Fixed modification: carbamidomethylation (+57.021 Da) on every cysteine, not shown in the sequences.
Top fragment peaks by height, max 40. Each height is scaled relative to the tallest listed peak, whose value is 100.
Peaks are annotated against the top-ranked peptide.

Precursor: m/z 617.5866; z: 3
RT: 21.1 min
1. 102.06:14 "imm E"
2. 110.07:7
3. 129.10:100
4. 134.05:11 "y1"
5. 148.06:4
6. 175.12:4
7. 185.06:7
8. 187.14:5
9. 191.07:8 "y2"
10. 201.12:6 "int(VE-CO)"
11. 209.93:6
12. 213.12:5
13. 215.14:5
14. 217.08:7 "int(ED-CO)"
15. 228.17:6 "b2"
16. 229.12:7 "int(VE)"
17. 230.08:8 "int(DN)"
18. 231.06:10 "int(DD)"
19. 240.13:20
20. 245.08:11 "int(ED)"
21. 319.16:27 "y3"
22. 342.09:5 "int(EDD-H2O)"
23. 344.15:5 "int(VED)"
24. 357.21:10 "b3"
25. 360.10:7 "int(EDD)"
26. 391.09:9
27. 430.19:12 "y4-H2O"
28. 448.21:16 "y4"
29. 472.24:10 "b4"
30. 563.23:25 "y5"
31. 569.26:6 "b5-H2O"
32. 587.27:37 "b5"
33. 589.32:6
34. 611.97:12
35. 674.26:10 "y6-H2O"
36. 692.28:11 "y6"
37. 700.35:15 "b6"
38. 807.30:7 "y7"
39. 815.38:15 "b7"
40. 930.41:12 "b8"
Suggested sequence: KVEDDLDDNDEDEKGD
Est. probability: 99%
Mods: none | Chemical formula: C72H111N19O38 | Calculated mass: 1849.7337 Da | Error: +2.3 ppm | Share of listed intensity explained: 63% | Backbone bonds with an ion: 14 of 15 | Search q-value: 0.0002

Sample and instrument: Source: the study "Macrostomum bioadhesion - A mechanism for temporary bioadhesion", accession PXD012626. The sample analysed here came from Macrostomum lignano. Conditions of this sample: strain: DV1; material: tail tissue; extract: deglycosylated. The digest was prepared with Lys-N. The mass spectrometer used was Q Exactive, with HCD as the fragmentation method.